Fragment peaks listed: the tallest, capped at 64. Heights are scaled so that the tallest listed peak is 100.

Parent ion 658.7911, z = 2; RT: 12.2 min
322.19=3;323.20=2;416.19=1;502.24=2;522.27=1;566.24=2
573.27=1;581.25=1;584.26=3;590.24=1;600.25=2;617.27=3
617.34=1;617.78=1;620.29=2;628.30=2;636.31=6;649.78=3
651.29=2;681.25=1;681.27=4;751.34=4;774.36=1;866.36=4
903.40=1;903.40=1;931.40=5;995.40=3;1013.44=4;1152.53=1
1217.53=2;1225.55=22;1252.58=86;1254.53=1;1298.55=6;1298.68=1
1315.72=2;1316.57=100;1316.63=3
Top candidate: M[+15.9949]RFDDNAEFR, 90%
Modifications: oxidation on M1
Calculated monoisotopic mass: 1315.5615 Da
Error: +4.6 ppm
Intensity explained: 48%
Cleavages seen: 5 of 9
Observed mass: 1315.568 Da
Peak assignments: y2 at 322.19, b4-CH4SO at 502.24, y4 at 522.27, b4 at 566.24, b5-CH4SO at 617.27, y5 at 636.31, p-H2O++ at 649.78, b5 at 681.27, y6 at 751.34, b8-CH4SO at 931.40, b8 at 995.40, y8 at 1013.44, p at 1316.57

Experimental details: enzyme=trypsin. Tandem mass spectra were obtained on timsTOF Pro.